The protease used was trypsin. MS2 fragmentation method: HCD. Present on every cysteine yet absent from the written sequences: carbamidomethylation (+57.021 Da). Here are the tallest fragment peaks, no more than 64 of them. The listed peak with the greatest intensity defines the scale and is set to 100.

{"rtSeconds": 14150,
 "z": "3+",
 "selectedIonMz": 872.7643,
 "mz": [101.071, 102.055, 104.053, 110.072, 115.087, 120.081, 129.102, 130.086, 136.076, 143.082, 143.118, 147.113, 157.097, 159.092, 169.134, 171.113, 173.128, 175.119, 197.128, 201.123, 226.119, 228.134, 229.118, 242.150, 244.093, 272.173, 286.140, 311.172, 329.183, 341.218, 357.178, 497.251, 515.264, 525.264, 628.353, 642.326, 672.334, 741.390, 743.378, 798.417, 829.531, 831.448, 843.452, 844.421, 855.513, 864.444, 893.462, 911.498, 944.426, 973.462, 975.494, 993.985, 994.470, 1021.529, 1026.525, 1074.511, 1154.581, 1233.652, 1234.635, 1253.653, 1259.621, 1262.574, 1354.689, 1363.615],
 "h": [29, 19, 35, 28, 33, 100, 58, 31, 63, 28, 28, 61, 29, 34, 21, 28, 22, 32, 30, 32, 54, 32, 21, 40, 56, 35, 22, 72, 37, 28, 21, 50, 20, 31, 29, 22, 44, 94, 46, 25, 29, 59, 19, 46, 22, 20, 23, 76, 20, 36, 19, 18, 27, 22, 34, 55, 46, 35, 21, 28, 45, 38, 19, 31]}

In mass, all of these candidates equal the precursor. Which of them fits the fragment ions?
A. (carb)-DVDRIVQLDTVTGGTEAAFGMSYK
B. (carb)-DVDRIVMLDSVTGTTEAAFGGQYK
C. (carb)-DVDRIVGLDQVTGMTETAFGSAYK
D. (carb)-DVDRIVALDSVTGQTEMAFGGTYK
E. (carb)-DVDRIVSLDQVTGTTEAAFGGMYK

Option C: (carb)-DVDRIVGLDQVTGMTETAFGSAYK. Matched fragment ions of the b and y series: 3 for A, 3 for B, 17 for C, 6 for D and 5 for E.

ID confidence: 99%
What each peak is:
101.071  Q immonium
102.055  E immonium
104.053  M immonium
120.081  F immonium
129.102  y1-H2O
130.086  y1-NH3
136.076  Y immonium
143.118  GL-CO internal
147.113  y1
157.097  VG internal
171.113  GL internal
173.128  VT-CO internal
201.123  VT internal
228.134  QV internal
229.118  LD internal
244.093  DQ internal
286.140  GLD internal
311.172  QVT-H2O internal
329.183  QVT internal
357.178  LDQ internal
525.264  y5
642.326  b5
672.334  y6
741.390  b6
743.378  y7
798.417  b7
844.421  y8
911.498  b8
973.462  y9
1026.525  b9
1074.511  y10
1154.581  b10
1253.653  b11
1262.574  y12
1354.689  b12
1363.615  y13